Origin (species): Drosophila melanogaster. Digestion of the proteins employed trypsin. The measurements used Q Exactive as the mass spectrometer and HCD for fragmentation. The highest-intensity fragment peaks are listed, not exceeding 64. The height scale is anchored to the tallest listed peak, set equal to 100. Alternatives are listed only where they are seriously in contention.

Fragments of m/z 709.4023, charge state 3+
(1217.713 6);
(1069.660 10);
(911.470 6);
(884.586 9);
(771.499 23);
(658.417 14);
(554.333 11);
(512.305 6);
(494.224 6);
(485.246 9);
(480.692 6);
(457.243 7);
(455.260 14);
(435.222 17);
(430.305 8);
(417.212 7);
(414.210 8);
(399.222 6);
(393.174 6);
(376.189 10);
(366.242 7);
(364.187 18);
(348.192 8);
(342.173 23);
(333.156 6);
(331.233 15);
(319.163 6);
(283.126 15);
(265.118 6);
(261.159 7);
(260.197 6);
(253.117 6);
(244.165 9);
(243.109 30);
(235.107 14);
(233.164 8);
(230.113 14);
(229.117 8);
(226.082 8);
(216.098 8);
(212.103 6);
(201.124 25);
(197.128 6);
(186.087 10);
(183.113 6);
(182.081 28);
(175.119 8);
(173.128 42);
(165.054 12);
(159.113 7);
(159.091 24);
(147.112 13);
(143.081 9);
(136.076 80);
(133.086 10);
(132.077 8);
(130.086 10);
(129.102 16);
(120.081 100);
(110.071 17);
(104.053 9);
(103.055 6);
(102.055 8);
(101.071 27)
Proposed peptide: SLYAIFSQFGQILDIVALK (0.99)
Modifications: none
Monoisotopic mass: 2125.1823 Da
Mass error: +1.3 ppm
Share of listed intensity explained: 58%
Precursor neutral mass: 2125.185 Da
Assignments:
* 101.071 = imm Q
* 120.081 = imm F
* 129.102 = y1-H2O
* 130.086 = y1-NH3
* 136.076 = imm Y
* 147.112 = y1
* 173.128 = a2
* 183.113 = b2-H2O
* 186.087 = internal GQ
* 201.124 = b2
* 216.098 = internal SQ
* 229.117 = internal LD
* 233.164 = internal IF-CO
* 235.107 = internal YA
* 260.197 = y2
* 261.159 = internal IF
* 331.233 = y3
* 333.156 = internal QFG
* 348.192 = internal LYA
* 364.187 = b3
* 399.222 = internal DIVA
* 417.212 = b4-H2O
* 430.305 = y4
* 435.222 = b4
* 658.417 = y6
* 771.499 = y7
* 884.586 = y8
* 1069.660 = y10